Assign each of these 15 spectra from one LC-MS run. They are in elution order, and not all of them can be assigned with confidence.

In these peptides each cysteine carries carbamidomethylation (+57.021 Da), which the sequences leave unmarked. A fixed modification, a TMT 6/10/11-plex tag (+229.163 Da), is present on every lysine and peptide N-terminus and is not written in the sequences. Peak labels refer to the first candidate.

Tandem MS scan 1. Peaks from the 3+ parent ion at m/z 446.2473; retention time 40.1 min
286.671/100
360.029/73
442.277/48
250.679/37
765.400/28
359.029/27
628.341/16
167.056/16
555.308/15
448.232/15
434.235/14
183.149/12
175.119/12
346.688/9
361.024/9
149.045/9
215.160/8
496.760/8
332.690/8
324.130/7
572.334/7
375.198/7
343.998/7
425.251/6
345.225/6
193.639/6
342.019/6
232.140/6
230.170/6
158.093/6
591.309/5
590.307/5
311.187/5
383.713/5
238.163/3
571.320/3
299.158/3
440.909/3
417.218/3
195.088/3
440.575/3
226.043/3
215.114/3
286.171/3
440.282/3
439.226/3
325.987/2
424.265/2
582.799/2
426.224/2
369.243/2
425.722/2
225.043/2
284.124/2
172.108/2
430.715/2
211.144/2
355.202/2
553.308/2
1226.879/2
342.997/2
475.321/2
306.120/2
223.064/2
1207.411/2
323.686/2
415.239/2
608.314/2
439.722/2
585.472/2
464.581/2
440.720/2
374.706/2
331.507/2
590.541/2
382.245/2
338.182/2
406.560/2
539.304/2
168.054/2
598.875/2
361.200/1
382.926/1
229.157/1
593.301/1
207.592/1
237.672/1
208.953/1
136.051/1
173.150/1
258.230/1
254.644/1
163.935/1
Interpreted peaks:
- y1, 175.12
- y2, 232.14
- y3, 345.23
- y4, 442.28
- y5, 571.32
- y6, 628.34
- y7, 765.40
- y8(2+), 440.72
- b1(2+), 193.64
- b2(2+), 229.16
- b3, 572.33
- b3(2+), 286.67
- b4(2+), 355.20
- b5(2+), 383.71
- b6(2+), 448.23
- b7(2+), 496.76
- y1-NH3, 158.09
- y2-NH3, 215.11
- y4-H2O, 424.27
- y4-NH3, 425.25
- b2-NH3, 440.28
- b3-NH3, 555.31
- b4-NH3(2+), 346.69
- b5-H2O(2+), 374.71
- b5-NH3(2+), 375.20
- b6-H2O(2+), 439.23
- b6-NH3(2+), 439.72
- precursor-NH3(3+), 440.58
- int(PI-CO), 183.15
- int(HG), 195.09
- int(PI), 211.14
- int(GEP), 284.12
- int(ADH), 324.13
- intact tag, 230.17
- precursor-NH3(3+) isotope, 440.91
Ranked matches: {"RADHGEPIGR": "near certain"}
Modified residues: only the fixed ones | Elemental formula: C53[13C]4H94N19[15N]O17 | Bond coverage: 9 of 9 | Precursor neutral mass: 1335.720 Da | Peptide ends: one end was not made by the enzyme

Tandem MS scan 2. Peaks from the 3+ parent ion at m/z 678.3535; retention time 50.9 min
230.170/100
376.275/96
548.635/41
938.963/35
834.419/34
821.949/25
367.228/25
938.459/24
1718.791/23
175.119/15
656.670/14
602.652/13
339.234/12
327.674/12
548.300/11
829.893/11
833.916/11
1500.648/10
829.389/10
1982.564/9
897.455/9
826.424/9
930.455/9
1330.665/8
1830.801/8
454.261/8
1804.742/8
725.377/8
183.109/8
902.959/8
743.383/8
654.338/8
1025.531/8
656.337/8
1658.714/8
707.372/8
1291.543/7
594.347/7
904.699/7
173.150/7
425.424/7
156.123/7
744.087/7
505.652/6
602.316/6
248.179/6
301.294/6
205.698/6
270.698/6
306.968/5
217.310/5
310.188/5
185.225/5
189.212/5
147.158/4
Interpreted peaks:
- y1, 376.28
- y2, 594.35
- y12(2+), 833.92
- b1, 367.23
- b2, 454.26
- b4, 654.34
- b4(2+), 327.67
- b5, 725.38
- b6, 826.42
- b7, 897.46
- b8, 1025.53
- b12(2+), 829.39
- y4-H2O, 834.42
- b5-H2O, 707.37
- a1, 339.23
- intact tag, 230.17
- b12(2+) isotope, 829.89
Ranked matches: {"HSEAATAQREEW[Dioxidation]K": "very likely"}
Modified residues: dioxidation on W12 | Elemental formula: C81[13C]8H139N23[15N]2O29 | Bond coverage: 9 of 12 | Precursor neutral mass: 2032.039 Da

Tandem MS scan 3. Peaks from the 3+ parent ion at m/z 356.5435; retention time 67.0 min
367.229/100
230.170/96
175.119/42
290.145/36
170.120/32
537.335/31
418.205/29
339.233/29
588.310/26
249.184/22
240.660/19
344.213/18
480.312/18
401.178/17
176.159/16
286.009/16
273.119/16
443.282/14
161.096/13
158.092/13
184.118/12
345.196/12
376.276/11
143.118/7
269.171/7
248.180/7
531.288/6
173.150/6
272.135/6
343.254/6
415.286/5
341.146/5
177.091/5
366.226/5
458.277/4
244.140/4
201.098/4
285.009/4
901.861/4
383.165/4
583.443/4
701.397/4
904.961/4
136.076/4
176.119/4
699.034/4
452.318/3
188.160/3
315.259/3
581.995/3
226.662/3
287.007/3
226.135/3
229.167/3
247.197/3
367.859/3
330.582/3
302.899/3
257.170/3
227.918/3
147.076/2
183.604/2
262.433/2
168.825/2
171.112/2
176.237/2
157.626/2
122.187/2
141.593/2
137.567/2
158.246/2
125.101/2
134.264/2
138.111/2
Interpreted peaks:
- y1, 175.12
- y2, 290.15
- y3, 418.21
- y4, 531.29
- y5, 588.31
- y6, 701.40
- b1, 367.23
- b1(2+), 184.12
- b2, 480.31
- b2(2+), 240.66
- b3, 537.34
- b3(2+), 269.17
- y1-NH3, 158.09
- y2-H2O, 272.14
- y2-NH3, 273.12
- y3-NH3, 401.18
- a1, 339.23
- a2, 452.32
- int(LG-CO), 143.12
- int(LG), 171.11
- intact tag, 230.17
Ranked matches: {"HLGLQN[Deamidated]R": "near certain"}
Modified residues: deamidation on N6 | Elemental formula: C43[13C]4H79N14[15N]O13 | Bond coverage: 6 of 6 | Precursor neutral mass: 1066.609 Da

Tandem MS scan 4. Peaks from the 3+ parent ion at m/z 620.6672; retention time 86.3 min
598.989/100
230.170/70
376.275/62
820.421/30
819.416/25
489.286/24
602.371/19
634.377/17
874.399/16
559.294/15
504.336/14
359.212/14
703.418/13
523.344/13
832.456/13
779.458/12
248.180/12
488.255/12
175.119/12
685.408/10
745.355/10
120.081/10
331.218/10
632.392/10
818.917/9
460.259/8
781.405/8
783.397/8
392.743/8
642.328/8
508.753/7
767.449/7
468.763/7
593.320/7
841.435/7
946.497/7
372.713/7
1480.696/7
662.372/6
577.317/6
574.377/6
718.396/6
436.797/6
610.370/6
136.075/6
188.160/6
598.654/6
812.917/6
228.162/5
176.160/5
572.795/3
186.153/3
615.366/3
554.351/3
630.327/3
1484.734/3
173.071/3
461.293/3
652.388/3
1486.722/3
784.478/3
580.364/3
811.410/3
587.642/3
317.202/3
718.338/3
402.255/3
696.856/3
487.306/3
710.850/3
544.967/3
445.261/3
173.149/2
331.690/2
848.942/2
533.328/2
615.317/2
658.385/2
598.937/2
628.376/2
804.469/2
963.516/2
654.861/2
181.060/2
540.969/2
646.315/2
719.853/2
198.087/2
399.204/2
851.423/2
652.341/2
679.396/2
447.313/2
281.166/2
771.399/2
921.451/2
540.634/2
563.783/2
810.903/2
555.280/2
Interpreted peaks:
- y1, 376.28
- y2, 523.34
- y3, 652.39
- b1, 331.22
- b3, 489.29
- b4, 602.37
- b5, 703.42
- b6, 832.46
- b7, 946.50
- y3-H2O, 634.38
- y4-H2O, 781.41
- b5-H2O, 685.41
- a3, 461.29
- a4, 574.38
- a6, 804.47
- precursor-CH4SO(3+), 598.99
- immonium F, 120.08
- intact tag, 230.17
Ranked matches: {"TGTLTENNM[Oxidation]EFK as its M+1 isotope": "very likely"}
Modified residues: oxidation on M9 | Elemental formula: C74[13C]8H133N17[15N]2O27S | Bond coverage: 9 of 11 | Precursor neutral mass: 1858.980 Da (M+1 peak)

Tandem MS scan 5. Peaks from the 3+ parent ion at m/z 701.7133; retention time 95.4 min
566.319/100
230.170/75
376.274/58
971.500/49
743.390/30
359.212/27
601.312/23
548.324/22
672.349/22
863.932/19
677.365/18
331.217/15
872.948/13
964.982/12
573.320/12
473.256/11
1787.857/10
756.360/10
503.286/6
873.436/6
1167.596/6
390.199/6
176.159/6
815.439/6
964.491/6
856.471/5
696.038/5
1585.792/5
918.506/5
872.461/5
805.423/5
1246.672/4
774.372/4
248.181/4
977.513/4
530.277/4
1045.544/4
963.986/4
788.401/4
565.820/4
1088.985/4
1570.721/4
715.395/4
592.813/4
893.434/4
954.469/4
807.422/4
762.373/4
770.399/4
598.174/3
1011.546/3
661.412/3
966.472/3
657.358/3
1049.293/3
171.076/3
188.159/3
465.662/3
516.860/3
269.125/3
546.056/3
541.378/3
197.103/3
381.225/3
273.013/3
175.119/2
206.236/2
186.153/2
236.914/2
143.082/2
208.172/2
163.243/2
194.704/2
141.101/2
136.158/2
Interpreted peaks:
- y1, 376.27
- y3, 548.32
- y4, 677.37
- y5, 805.42
- y6, 918.51
- y8(2+), 566.32
- y14(2+), 815.44
- y15(2+), 872.46
- b1, 359.21
- b2, 473.26
- b3, 530.28
- b4, 601.31
- b5, 672.35
- b6, 743.39
- b7, 856.47
- b8, 971.50
- b10(2+), 592.81
- b15(2+), 863.93
- y5-NH3, 788.40
- b8-NH3, 954.47
- b10-NH3, 1167.60
- a1, 331.22
- a4, 573.32
- a6, 715.40
- int(AA), 143.08
- intact tag, 230.17
Ranked matches: {"ENGAAALDGRLQEGDK as its M+1 isotope": "near certain"}
Modified residues: only the fixed ones | Elemental formula: C82[13C]8H150N24[15N]2O31 | Bond coverage: 13 of 15 | Precursor neutral mass: 2102.118 Da (M+1 peak)

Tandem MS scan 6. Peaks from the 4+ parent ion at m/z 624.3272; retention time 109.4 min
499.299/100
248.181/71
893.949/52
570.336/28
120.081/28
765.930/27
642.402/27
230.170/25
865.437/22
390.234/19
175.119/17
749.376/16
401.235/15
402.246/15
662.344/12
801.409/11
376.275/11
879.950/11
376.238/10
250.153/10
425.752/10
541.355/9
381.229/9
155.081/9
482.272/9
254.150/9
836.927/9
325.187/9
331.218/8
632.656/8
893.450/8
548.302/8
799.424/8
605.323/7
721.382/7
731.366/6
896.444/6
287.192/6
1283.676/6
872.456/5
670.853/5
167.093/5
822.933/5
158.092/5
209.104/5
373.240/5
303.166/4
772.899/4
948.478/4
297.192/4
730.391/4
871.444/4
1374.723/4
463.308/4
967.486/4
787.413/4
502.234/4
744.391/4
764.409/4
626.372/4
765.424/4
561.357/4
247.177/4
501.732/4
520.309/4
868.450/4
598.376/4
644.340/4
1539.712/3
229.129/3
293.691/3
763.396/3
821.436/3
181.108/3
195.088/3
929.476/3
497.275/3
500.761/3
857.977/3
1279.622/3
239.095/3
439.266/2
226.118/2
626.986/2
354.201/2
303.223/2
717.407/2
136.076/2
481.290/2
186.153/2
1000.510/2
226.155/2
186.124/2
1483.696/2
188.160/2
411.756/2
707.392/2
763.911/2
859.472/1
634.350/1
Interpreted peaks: none
Ranked matches: no confident match
Precursor neutral mass: 2493.280 Da

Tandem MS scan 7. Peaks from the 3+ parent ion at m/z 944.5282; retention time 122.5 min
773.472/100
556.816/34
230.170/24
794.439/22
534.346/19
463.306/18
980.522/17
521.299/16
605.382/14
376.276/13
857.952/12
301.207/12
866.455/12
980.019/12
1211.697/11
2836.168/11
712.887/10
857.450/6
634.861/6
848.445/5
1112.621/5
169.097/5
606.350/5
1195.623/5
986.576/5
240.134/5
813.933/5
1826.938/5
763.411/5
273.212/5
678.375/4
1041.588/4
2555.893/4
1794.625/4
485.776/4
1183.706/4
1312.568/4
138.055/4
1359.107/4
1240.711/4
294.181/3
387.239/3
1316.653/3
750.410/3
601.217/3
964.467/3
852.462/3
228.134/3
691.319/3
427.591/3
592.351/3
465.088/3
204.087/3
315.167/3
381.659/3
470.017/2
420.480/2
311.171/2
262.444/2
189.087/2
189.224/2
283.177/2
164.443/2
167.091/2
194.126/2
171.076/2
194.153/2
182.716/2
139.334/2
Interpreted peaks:
- y1, 376.28
- y2, 463.31
- y3, 534.35
- y4, 605.38
- y6, 773.47
- y6(2+), 387.24
- y8, 986.58
- b7(2+), 485.78
- b8, 1041.59
- b8(2+), 521.30
- b9, 1112.62
- b9(2+), 556.82
- b10, 1211.70
- b10(2+), 606.35
- b11(2+), 634.86
- b12(2+), 678.38
- b16(2+), 866.46
- b18(2+), 980.02
- b13-H2O(2+), 712.89
- b14-H2O(2+), 763.41
- b15-H2O(2+), 813.93
- b16-H2O(2+), 857.45
- b16-NH3(2+), 857.95
- a10, 1183.71
- int(PA), 169.10
- int(ST-H2O), 171.08
- int(ST), 189.09
- int(IN), 228.13
- int(PAA), 240.13
- int(NVP), 311.17
- int(SIN), 315.17
- intact tag, 230.17
- b18(2+) isotope, 980.52
Ranked matches: {"ERAELAAAAVGSSTTSINVPAAASK as its M+1 isotope": "near certain"}
Modified residues: only the fixed ones | Elemental formula: C115[13C]8H210N32[15N]2O41 | Bond coverage: 14 of 24 | Precursor neutral mass: 2830.563 Da (M+1 peak)

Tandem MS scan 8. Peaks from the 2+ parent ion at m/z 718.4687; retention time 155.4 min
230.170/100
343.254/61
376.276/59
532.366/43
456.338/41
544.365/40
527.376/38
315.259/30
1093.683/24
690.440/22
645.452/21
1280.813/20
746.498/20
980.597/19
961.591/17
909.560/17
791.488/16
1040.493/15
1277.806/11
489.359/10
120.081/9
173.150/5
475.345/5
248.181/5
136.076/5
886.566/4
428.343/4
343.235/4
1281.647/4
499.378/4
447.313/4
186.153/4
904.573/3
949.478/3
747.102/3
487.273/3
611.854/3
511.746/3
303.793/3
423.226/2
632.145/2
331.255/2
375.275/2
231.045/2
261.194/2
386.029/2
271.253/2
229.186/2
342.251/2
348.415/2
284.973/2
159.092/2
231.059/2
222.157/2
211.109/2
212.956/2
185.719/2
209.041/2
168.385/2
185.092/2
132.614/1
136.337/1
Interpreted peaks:
- y1, 376.28
- y2, 475.35
- y3, 532.37
- y4, 645.45
- y5, 746.50
- y6, 909.56
- y7, 980.60
- y8, 1093.68
- b1, 343.25
- b2, 456.34
- b3, 527.38
- b4, 690.44
- b5, 791.49
- b6, 904.57
- b7, 961.59
- b6-H2O, 886.57
- a1, 315.26
- a2, 428.34
- a3, 499.38
- immonium Y, 136.08
- intact tag, 230.17
Ranked matches: {"LLAYTLGVK": "near certain"}
Modified residues: only the fixed ones | Elemental formula: C63[13C]8H120N12[15N]2O16 | Bond coverage: 8 of 8 | Precursor neutral mass: 1434.923 Da | Peptide ends: one end was not made by the enzyme

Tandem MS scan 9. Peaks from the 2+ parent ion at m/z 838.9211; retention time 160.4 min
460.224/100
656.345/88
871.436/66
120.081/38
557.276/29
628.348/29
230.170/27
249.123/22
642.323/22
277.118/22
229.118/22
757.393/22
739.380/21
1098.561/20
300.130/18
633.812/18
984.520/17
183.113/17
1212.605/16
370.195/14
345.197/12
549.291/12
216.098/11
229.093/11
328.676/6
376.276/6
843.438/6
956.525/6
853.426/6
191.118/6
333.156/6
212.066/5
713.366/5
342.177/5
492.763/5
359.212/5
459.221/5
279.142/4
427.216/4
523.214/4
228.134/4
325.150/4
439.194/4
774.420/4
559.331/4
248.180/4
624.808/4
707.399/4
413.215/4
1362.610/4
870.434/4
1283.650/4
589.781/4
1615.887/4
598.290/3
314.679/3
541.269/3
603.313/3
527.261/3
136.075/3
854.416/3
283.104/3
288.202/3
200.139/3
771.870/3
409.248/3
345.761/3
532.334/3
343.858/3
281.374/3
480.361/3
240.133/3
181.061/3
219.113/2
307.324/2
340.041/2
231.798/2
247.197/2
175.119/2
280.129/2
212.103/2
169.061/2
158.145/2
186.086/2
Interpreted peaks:
- b1, 345.20
- b2, 460.22
- b3, 557.28
- b4, 656.35
- b5, 757.39
- b6, 871.44
- b7, 984.52
- b8, 1098.56
- b9, 1212.61
- b10, 1283.65
- y2-H2O, 229.12
- b5-H2O, 739.38
- b6-H2O, 853.43
- b6-NH3, 854.42
- a4, 628.35
- a6, 843.44
- a7, 956.53
- int(NA), 186.09
- int(AF-CO), 191.12
- int(NL-CO), 200.14
- int(TN), 216.10
- int(AF), 219.11
- int(NL), 228.13
- int(NN), 229.09
- int(FE-CO), 249.12
- int(FE), 277.12
- int(NNA), 300.13
- int(NAF), 333.16
- int(NLN), 342.18
- int(LNNA), 413.22
- immonium F, 120.08
- intact tag, 230.17
Ranked matches: {"DDPVTNLNNAFEV": "near certain"}
Modified residues: only the fixed ones | Elemental formula: C70[13C]4H114N17[15N]O26 | Bond coverage: 10 of 12 | Precursor neutral mass: 1675.828 Da | Peptide ends: one end was not made by the enzyme

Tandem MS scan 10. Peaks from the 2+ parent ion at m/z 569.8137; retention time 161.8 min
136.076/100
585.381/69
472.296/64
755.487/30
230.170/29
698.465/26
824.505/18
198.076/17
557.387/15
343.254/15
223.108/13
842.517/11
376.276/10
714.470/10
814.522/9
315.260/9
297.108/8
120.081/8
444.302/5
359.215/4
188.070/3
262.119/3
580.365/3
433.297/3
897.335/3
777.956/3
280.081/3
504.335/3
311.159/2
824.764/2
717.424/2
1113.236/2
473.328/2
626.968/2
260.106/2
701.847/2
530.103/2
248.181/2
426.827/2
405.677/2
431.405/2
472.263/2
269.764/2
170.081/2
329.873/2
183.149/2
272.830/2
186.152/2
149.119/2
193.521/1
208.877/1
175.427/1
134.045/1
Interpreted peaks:
- y1, 134.05
- y2, 297.11
- b1, 343.25
- b2, 472.30
- b3, 585.38
- b4, 698.47
- b5, 755.49
- b6, 842.52
- b6-H2O, 824.51
- a1, 315.26
- a2, 444.30
- a3, 557.39
- a6, 814.52
- immonium Y, 136.08
- intact tag, 230.17
Ranked matches: {"IELLGSYD": "near certain"}
Modified residues: only the fixed ones | Elemental formula: C49[13C]4H84N9[15N]O17 | Bond coverage: 7 of 7 | Precursor neutral mass: 1137.613 Da | Peptide ends: one end was not made by the enzyme

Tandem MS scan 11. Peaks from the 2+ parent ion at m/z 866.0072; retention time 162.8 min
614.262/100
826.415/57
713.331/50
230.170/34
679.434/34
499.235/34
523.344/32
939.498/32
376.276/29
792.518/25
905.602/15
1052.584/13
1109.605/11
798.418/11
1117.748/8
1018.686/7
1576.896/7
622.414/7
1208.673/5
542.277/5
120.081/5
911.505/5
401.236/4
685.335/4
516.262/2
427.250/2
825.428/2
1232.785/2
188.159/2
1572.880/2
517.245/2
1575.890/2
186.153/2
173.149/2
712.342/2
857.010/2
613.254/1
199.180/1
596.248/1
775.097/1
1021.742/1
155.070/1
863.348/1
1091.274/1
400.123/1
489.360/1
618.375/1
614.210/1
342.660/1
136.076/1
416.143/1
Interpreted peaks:
- y1, 376.28
- y2, 523.34
- y3, 622.41
- y4, 679.43
- y5, 792.52
- y6, 905.60
- y7, 1018.69
- y8, 1117.75
- y9, 1232.79
- b3, 499.24
- b4, 614.26
- b5, 713.33
- b6, 826.42
- b7, 939.50
- b8, 1052.58
- b9, 1109.61
- b10, 1208.67
- b4-H2O, 596.25
- a5, 685.34
- a6, 798.42
- a7, 911.51
- precursor-H2O(2+), 857.01
- immonium F, 120.08
- intact tag, 230.17
Ranked matches: {"D[Dehydrated]GDDVIIIGVFK": "toss-up", "DGD[Dehydrated]DVIIIGVFK": "toss-up"}
The peaks do not settle the modification site.
Precursor neutral mass: 1730.000 Da

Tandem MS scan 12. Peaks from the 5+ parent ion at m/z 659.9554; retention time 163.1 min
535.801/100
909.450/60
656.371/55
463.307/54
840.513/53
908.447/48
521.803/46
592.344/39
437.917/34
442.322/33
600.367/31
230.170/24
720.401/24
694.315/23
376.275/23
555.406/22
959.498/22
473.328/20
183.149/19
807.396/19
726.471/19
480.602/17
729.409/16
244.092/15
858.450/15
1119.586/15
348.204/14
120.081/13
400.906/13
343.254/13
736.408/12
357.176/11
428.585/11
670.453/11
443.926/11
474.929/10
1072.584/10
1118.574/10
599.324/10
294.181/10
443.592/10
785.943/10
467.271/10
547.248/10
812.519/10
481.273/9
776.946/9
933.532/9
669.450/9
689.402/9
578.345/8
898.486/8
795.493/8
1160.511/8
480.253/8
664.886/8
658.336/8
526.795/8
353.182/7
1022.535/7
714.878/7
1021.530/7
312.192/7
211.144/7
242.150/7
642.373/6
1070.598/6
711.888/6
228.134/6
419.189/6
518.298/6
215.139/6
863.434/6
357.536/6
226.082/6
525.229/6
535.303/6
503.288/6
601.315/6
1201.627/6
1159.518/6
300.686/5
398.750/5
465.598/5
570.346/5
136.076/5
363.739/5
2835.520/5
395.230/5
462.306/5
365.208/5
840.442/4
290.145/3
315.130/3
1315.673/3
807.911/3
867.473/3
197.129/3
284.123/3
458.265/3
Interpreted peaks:
- y1, 376.28
- y2, 463.31
- y3, 600.37
- y3(2+), 300.69
- y4, 729.41
- y4(2+), 365.21
- y5, 858.45
- y6, 959.50
- y6(2+), 480.25
- y7, 1072.58
- y8, 1201.63
- y8(2+), 601.32
- y9, 1315.67
- y9(2+), 658.34
- y10(2+), 714.88
- y12(2+), 807.91
- b1, 343.25
- b6, 933.53
- b6(2+), 467.27
- b7, 1070.60
- b7(2+), 535.80
- b7(3+), 357.54
- b8(2+), 592.34
- b8(3+), 395.23
- b9(2+), 656.37
- b9(3+), 437.92
- b10(2+), 720.40
- b10(3+), 480.60
- b11(2+), 776.95
- b11(3+), 518.30
- b13(2+), 898.49
- b13(3+), 599.32
- y5-H2O, 840.44
- y13-NH3(2+), 863.43
- b6-H2O(2+), 458.27
- b7-H2O(2+), 526.80
- b10-NH3(2+), 711.89
- int(LT-H2O), 197.13
- int(LT), 215.14
- int(LN), 228.13
- int(LQ), 242.15
- int(QD), 244.09
- int(QDA), 315.13
- int(LQD), 357.18
- immonium F, 120.08
- intact tag, 230.17
Ranked matches: {"LREFASHLQQLQDALNELTEEHSK as its M+1 isotope": "near certain"}
Modified residues: only the fixed ones | Elemental formula: C138[13C]8H234N38[15N]2O46 | Bond coverage: 19 of 23 | Precursor neutral mass: 3294.741 Da (M+1 peak)

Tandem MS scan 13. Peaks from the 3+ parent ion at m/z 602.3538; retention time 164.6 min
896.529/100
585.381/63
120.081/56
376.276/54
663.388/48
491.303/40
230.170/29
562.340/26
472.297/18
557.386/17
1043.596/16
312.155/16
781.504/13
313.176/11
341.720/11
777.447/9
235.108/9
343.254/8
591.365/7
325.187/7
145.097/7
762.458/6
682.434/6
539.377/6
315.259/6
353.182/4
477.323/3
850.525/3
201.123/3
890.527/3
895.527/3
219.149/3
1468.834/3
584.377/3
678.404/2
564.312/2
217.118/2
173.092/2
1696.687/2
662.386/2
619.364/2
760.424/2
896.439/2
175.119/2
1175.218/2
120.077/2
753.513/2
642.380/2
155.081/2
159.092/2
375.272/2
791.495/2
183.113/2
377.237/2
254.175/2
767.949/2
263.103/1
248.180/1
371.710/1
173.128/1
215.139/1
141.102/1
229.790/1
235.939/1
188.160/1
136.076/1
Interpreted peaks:
- y1, 376.28
- y2, 491.30
- y3, 562.34
- y4, 663.39
- y5, 762.46
- b1, 343.25
- b2, 472.30
- b3, 585.38
- b4, 682.43
- b5, 781.50
- b6, 896.53
- b7, 1043.60
- a1, 315.26
- a3, 557.39
- int(TA-CO), 145.10
- int(TA-H2O), 155.08
- int(TA), 173.09
- int(VT-CO), 173.13
- int(VT-H2O), 183.11
- int(VT), 201.12
- int(DF-CO), 235.11
- int(DF), 263.10
- int(PVD), 312.16
- immonium F, 120.08
- intact tag, 230.17
Ranked matches: {"IT[Formyl]LPVDFVTADK": "very likely"}
Modified residues: formylation on T2 | Elemental formula: C78[13C]8H139N15[15N]2O24 | Bond coverage: 11 of 11 | Precursor neutral mass: 1804.040 Da

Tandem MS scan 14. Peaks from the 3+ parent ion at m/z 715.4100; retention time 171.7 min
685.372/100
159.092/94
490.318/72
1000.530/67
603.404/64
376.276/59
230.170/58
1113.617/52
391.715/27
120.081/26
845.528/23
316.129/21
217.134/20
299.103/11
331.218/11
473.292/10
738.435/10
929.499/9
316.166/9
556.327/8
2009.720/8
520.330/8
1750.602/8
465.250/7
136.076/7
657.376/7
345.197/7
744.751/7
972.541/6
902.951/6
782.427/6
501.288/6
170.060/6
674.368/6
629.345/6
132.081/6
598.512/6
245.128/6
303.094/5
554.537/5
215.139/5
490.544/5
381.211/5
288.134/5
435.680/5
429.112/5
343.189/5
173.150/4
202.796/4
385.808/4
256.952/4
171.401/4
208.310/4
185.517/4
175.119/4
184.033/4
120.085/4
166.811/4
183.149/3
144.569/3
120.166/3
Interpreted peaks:
- y1, 376.28
- y2, 490.32
- y3, 603.40
- y5, 845.53
- b1, 331.22
- b3, 556.33
- b4, 685.37
- b5, 782.43
- b6, 929.50
- b7, 1000.53
- b8, 1113.62
- y2-NH3, 473.29
- a4, 657.38
- a7, 972.54
- int(PF-CO), 217.13
- int(PF), 245.13
- int(WE-CO), 288.13
- int(WE), 316.13
- int(PFA), 316.17
- immonium F, 120.08
- immonium W, 159.09
- intact tag, 230.17
Ranked matches: {"TPQEPFALWEILNK": "near certain"}
Modified residues: only the fixed ones | Elemental formula: C96[13C]8H160N20[15N]2O26 | Bond coverage: 11 of 13 | Precursor neutral mass: 2143.208 Da | Peptide ends: one end was not made by the enzyme

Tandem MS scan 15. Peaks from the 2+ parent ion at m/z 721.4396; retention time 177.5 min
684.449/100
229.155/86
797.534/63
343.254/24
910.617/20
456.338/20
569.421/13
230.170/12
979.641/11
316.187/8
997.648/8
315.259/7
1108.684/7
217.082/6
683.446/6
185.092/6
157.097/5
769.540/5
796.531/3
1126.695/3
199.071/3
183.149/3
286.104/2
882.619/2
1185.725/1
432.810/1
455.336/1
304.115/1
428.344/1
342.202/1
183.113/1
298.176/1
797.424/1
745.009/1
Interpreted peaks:
- y2, 229.16
- y3, 316.19
- b1, 343.25
- b2, 456.34
- b3, 569.42
- b4, 684.45
- b5, 797.53
- b6, 910.62
- b7, 997.65
- b8, 1126.70
- y3-H2O, 298.18
- b7-H2O, 979.64
- b8-H2O, 1108.68
- a1, 315.26
- a2, 428.34
- a5, 769.54
- a6, 882.62
- int(SP-CO), 157.10
- int(SP), 185.09
- int(SE-H2O), 199.07
- int(SE), 217.08
- int(SES-H2O), 286.10
- int(SES), 304.12
- int(ILD), 342.20
- intact tag, 230.17
Ranked matches: {"IILDLISESPI": "near certain"}
Modified residues: only the fixed ones | Elemental formula: C64[13C]4H117N12[15N]O20 | Bond coverage: 9 of 10 | Precursor neutral mass: 1440.865 Da | Peptide ends: one end was not made by the enzyme

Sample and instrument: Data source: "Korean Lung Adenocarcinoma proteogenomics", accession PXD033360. The biological material was derived from Homo sapiens. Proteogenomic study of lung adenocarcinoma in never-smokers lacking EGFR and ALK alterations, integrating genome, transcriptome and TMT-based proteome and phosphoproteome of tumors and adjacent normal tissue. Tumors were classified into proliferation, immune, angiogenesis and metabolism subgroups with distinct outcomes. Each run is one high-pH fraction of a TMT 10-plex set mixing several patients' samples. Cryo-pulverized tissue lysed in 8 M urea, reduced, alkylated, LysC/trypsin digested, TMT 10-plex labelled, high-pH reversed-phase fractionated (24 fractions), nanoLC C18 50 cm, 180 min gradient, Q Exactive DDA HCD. Recorded for this sample: material: lung tissue; clinical group: never-smoker lung adenocarcinoma without EGFR or ALK alteration; extract: tryptic peptides, high-pH reversed-phase fraction, global proteome; fraction: 12. The digestion used trypsin. Fragment spectra were generated by HCD and measured on Q Exactive.